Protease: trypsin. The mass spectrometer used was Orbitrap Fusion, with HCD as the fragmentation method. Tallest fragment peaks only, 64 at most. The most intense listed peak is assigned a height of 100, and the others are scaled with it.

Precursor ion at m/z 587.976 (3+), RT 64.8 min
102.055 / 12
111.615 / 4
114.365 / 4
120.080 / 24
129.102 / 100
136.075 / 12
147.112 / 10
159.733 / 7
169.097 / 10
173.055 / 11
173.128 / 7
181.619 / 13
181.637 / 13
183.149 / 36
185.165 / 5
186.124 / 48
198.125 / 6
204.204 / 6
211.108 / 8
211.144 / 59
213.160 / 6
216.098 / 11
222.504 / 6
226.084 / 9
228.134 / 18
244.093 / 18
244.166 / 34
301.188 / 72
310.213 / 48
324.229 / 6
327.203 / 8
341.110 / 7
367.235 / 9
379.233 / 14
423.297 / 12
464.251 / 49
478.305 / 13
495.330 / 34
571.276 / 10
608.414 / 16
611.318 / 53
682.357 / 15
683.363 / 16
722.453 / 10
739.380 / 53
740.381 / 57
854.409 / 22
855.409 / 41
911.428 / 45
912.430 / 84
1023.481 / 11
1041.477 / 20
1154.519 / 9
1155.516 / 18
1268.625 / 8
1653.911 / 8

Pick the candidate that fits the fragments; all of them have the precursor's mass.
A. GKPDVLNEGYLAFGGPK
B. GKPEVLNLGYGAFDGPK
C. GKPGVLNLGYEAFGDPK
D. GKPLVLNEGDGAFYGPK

Answer D: GKPLVLNEGDGAFYGPK. Matches (b and y ions) = 5 for A, 7 for B, 4 for C and 15 for D.

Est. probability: 0.99
Peak assignments: 147.112 (y1) | 244.166 (y2) | 301.188 (y3) | 464.251 (y4) | 611.318 (y5) | 682.357 (y6) | 739.380 (y7) | 854.409 (y8) | 911.428 (y9) | 1154.519 (y11) | 740.381 (y14++) | 186.124 (b2) | 495.330 (b5) | 608.414 (b6) | 722.453 (b7) | 129.102 (y1-H2O) | 169.097 (b2-NH3) | 379.233 (b4-NH3) | 478.305 (b5-NH3) | 173.055 (internal GD) | 183.149 (internal PL-CO) | 185.165 (internal LV-CO) | 211.144 (internal PL) | 213.160 (internal LV) | 216.098 (internal NE-CO) | 226.084 (internal NE-H2O) | 228.134 (internal LN) | 244.093 (internal NE) | 310.213 (internal PLV) | 327.203 (internal VLN) | 423.297 (internal PLVL) | 102.055 (imm. E) | 120.080 (imm. F) | 136.075 (imm. Y)